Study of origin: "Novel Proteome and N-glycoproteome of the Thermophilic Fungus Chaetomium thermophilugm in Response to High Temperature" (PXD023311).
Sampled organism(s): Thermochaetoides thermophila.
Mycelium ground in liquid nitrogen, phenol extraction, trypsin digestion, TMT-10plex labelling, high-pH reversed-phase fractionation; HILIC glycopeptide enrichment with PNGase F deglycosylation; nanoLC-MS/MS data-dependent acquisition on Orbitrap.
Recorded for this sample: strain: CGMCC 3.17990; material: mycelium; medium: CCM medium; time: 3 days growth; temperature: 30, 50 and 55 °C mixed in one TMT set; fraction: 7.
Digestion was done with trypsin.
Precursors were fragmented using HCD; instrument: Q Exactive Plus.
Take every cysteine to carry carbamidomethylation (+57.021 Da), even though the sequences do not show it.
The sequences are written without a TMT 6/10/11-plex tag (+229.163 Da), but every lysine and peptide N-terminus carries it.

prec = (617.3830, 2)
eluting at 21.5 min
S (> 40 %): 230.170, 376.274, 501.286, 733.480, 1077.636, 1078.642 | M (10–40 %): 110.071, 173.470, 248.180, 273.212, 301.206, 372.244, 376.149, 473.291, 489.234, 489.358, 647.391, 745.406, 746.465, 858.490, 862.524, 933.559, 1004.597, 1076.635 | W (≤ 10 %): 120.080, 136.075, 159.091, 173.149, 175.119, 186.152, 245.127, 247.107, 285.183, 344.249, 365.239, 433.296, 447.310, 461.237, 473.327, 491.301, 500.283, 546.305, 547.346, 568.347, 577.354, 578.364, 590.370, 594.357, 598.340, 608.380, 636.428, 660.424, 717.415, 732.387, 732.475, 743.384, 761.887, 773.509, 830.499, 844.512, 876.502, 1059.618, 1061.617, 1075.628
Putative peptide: AAEPFLK
Reliability: confident
Modifications: only the fixed ones
Formula: C53[13C]8H98N10[15N]2O14
Precursor mass error: -1.6 ppm
From protein: Eukaryotic translation initiation factor 5-like protein (CTHT_0024540, G0S5E7)
Residues: 411-417
Protein's organism: Chaetomium thermophilum
Precursor neutral mass: 1232.751 Da
Peak identities:
733.480: y4
501.286: b3
230.170: intact tag
376.274: y1
301.206: b1
933.559: y6
372.244: b2
858.490: b6
473.291: a3
862.524: y5
489.358: y2
745.406: b5
273.212: a1
636.428: y3
598.340: b4
608.380: p-H2O^2
830.499: a6
120.080: immonium F
844.512: y5-H2O
717.415: a5
344.249: a2
245.127: PF internal